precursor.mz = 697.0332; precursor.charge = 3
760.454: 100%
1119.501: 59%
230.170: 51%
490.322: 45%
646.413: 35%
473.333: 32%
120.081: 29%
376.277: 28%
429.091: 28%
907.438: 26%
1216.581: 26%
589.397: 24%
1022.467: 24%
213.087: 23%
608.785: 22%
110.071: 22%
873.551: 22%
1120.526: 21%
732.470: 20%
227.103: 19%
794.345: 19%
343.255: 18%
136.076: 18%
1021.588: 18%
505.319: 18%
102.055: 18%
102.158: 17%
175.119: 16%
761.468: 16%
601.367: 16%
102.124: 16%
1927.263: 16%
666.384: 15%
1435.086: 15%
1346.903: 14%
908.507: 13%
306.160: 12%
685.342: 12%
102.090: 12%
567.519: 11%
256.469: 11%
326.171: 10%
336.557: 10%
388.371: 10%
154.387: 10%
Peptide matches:
#1 [+229.1629]-LFVGNLPPDITEEEMR	99%
Precursor error: +0.6 ppm | Share of listed intensity explained: 47% | Backbone bonds with an ion: 10 of 15 | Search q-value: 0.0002 | Protein: Non-POU domain-containing octamer-binding protein (Nono, Q5FVM4) | Protein's organism: Rattus norvegicus | Neutral mass: 2088.078 Da | Residues whose order the peaks leave open: P8-I10, T11-E14
Explained peaks: 102.055 imm E, 120.081 imm F, 175.119 y1, 230.170 intact tag, 306.160 y2, 326.171 int(PDI), 343.255 b1, 490.322 b2, 589.397 b3, 608.785 y10^2, 646.413 b4, 760.454 b5, 794.345 y6, 873.551 b6, 1119.501 y9

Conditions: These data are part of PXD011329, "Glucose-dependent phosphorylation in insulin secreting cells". The sample was prepared from Rattus norvegicus. The study asks how glucose stimulation changes protein phosphorylation and kinase activity over time in insulin-secreting rat beta-cells. INS-1E cells were exposed to high glucose (16.7 mM) or kept at low glucose (2.5 mM) for 5, 30 and 60 min. Samples were TMT10plex-multiplexed, so each run holds several conditions, and both phospho-enriched and non-enriched fractions were analysed. Sample conditions: strain: INS-1E; material: cell lysate; medium: Krebs-Ringer bicarbonate HEPES buffer; multiplexed conditions: high glucose 16.7 mM and low glucose 2.5 mM at 5, 30 and 60 min. Peptides were generated by digestion with trypsin. Mass spectrometer used: LTQ Orbitrap Elite.